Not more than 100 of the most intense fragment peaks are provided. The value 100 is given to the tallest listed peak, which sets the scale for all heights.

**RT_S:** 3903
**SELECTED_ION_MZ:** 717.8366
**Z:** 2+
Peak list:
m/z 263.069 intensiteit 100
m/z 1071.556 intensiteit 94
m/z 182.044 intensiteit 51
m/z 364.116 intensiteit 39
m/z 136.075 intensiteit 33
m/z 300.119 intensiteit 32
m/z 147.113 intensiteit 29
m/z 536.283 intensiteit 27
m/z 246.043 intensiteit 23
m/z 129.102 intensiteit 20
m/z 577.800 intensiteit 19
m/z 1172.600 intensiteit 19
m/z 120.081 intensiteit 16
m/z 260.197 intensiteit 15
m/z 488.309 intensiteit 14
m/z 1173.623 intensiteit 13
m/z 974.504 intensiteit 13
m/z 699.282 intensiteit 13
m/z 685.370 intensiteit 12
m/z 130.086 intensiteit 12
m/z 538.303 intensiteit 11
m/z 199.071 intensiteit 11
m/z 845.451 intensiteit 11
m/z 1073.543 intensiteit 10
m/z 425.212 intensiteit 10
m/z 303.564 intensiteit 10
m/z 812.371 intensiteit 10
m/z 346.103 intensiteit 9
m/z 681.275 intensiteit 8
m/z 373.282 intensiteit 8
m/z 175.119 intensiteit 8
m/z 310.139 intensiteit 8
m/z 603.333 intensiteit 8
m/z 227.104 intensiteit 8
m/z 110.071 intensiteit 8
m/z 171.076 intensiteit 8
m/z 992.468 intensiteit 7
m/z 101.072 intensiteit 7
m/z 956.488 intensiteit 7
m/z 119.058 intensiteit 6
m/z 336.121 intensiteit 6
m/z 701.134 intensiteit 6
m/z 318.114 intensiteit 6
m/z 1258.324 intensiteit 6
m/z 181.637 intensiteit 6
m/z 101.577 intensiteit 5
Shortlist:
1) DM[+15.9949]TPEQ[+0.9840]LDDILK (firm)
Mods: oxidation on M2 and deamidation on Q6
Monoisotopic mass: 1433.6596 Da
Precursor mass error: -0.6 ppm
Matched intensity: 64%
Bonds covered: 9 of 11
Precursor neutral mass: 1433.659 Da
Residues the ladder does not order: D1-M2, Q6-L7
Peak annotations: 147.113: y1; 260.197: y2; 373.282: y3; 488.309: y4; 603.333: y5; 845.451: y7; 974.504: y8; 1071.556: y9; 536.283: y9 2+; 1172.600: y10; 263.069: b2; 364.116: b3; 129.102: y1-H2O; 130.086: y1-NH3; 956.488: y8-H2O; 577.800: y10-H2O 2+; 199.071: b2-CH4SO; 300.119: b3-CH4SO; 346.103: b3-H2O; 336.121: a3; 227.104: int. PE; 699.282: int. PEQ[+0.9840]LDD

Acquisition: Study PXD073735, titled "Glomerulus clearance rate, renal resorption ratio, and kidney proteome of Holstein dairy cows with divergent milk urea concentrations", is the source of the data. This sample is of Bos taurus origin. Sample details: strain: German Holstein; material: kidney cortex and medulla; medium: total mixed ration, 15% crude protein. Proteins were digested with trypsin. Mass spectrometer used: Q Exactive HF.